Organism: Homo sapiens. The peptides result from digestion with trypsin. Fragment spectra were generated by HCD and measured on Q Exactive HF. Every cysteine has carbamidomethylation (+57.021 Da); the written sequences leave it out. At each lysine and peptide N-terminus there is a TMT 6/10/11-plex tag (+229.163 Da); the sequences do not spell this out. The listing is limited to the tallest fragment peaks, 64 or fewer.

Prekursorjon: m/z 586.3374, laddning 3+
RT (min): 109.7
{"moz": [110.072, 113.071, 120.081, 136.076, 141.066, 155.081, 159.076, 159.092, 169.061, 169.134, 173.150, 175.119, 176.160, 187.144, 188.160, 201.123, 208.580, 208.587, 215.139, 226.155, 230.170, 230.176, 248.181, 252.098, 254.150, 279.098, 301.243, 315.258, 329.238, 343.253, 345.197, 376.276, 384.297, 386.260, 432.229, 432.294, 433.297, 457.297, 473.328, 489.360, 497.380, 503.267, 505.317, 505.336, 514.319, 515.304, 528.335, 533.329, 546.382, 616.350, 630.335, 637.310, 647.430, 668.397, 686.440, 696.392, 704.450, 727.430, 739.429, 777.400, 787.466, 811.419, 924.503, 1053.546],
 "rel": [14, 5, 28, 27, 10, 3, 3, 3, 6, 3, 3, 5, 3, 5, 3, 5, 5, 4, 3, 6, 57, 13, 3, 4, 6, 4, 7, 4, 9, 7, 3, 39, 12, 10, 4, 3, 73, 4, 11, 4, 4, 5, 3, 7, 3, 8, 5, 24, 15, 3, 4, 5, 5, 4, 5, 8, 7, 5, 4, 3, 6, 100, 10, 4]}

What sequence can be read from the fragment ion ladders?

The precursor m/z of 586.3374 at charge 3+ translates to a neutral mass of 1755.990 Da.

y ions read from the C-terminal end; the starting point is water plus a proton (19.018):
y1 376.276: +357.258 = K(+229.16)
y2 433.297: +57.021 = G
y3 546.382: +113.085 = L/I
y4 647.430: +101.048 = T
y5 704.450: +57.020 = G
Gap from the last y ion to MH+: 1052.55 = an unresolved gap

b ladder (N-terminus first), start = proton (1.007):
b1 329.238: +328.231 = V with the terminal +229.16
b2 386.260: +57.022 = G
b3 533.329: +147.069 = F
b4 696.392: +163.063 = Y
b5 811.419: +115.027 = D
b6 924.503: +113.084 = L/I
b7 1053.546: +129.043 = E

So the match is VGFYDIEGTLGK, and its mass works out to 1755.981 Da. Caveat: nothing in these steps tells L from I.

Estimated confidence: near certain, 99%
Labelled peaks:
immonium F: 120.08
immonium Y: 136.08
internal GT-H2O: 141.07
internal GT: 159.08
internal TL-CO: 187.14
internal TL: 215.14
intact tag: 230.17
internal YD: 279.10
a1: 301.24
b1: 329.24
y1: 376.28
b2: 386.26
y2: 433.30
a3: 505.34
b3: 533.33
y3: 546.38
y4: 647.43
a4: 668.40
y5-H2O: 686.44
b4: 696.39
y5: 704.45
b5: 811.42
b6: 924.50
b7: 1053.55